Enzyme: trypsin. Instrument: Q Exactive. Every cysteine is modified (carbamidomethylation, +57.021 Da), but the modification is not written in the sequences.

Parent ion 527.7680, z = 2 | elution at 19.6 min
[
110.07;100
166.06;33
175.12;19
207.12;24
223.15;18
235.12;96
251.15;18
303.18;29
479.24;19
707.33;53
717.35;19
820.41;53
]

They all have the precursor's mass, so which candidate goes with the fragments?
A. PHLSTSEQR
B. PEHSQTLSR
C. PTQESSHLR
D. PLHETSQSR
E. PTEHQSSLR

Choose A, PHLSTSEQR.

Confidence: secure, 99%
Labelled peaks: 175.12 -> y1+ | 303.18 -> y2+ | 707.33 -> y6+ | 820.41 -> y7+ | 479.24 -> y8++ | 235.12 -> b2+ | 207.12 -> a2+ | 223.15 -> int(HL-CO) | 251.15 -> int(HL) | 110.07 -> immonium H